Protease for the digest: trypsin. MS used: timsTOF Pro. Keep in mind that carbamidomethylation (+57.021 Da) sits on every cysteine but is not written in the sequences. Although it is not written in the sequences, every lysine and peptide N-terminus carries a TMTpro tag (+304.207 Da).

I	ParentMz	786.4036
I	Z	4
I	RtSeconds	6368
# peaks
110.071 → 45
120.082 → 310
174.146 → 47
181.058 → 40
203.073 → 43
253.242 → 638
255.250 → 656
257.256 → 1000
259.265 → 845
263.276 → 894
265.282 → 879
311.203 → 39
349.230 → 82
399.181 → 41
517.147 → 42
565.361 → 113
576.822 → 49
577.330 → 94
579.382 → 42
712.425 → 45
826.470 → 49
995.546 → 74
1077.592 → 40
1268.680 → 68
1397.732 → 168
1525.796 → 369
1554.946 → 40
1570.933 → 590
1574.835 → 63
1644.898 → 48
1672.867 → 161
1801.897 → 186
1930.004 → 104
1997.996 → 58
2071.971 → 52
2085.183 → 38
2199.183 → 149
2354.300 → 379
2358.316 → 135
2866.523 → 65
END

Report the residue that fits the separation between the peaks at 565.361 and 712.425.
Delta = 147.064; match: phenylalanine (F) (residue mass 147.068).

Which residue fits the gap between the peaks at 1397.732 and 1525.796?
The difference is 128.064, which corresponds to glutamine (Q), residue mass 128.059.

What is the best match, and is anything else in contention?
ADETKDEQFEQCVQNFNK (secure)

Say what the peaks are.
b8 = 1525.796, immonium F = 120.082, b10 = 1801.897, b7 = 1397.732, b9 = 1672.867, y2 = 565.361, b5(2+) = 577.330, b6 = 1268.680, b12-H2O = 2071.971, y4 = 826.470, y3 = 712.425